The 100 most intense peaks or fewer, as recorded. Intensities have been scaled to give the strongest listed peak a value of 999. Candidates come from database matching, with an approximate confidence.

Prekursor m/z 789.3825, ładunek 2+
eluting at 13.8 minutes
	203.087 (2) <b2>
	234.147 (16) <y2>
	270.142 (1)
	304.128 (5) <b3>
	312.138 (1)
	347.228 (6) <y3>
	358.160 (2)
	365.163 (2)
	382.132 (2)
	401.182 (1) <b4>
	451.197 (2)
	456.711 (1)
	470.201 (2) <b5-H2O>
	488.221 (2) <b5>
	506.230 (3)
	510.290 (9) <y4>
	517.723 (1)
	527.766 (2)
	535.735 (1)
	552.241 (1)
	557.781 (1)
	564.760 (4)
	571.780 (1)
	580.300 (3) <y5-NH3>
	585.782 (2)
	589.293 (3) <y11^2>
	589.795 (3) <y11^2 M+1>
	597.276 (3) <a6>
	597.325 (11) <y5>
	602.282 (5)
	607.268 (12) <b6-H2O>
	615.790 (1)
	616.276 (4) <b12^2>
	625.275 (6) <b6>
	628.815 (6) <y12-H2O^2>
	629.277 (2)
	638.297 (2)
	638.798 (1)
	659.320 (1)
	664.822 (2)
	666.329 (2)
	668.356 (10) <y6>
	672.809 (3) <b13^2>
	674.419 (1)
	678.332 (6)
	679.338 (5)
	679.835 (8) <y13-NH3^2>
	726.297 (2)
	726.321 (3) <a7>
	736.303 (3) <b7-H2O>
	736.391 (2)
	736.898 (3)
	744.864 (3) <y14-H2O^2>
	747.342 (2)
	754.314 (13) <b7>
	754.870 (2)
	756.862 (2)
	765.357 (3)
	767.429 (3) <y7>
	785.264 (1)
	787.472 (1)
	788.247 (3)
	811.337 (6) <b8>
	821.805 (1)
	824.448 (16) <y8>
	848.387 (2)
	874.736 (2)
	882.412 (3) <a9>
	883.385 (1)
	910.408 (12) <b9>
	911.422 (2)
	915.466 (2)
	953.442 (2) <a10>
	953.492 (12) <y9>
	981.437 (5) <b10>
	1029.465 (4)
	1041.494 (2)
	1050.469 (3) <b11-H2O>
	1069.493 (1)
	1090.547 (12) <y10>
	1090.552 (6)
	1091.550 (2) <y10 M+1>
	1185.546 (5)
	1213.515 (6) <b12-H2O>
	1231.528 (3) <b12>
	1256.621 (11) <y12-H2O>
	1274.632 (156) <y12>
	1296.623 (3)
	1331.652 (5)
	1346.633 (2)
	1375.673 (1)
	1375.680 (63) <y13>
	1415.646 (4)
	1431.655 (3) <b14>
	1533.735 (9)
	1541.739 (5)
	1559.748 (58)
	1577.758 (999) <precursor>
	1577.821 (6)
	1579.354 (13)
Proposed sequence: AMTPSHEGVASYLSK - 99%
Modified residues: none
Theoretical neutral mass: 1576.7555 Da
Explained intensity: 87%
Bonds covered: 13 of 14
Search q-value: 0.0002
Protein: Alkyl hydroperoxide reductase/ Thiol specific antioxidant/ Mal allergen (Amuc_1321, B2UKM2)
Organism: Akkermansia muciniphila
Specificity: one end was not made by the enzyme

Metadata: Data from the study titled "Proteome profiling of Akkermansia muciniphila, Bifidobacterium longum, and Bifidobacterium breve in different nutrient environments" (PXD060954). Species of origin: Akkermansia muciniphila ATCC BAA-835. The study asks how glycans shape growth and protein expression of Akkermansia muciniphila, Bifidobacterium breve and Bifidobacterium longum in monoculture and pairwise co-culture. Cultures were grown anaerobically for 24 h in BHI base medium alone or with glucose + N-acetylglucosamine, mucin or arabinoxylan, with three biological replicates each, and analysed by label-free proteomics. Conditions of this sample: strain: ATCC BAA-835; treatment: monoculture; medium: BHI base medium; material: cell pellet; time: 24 h. The digesting enzyme was trypsin. Note that the instrument was timsTOF Pro.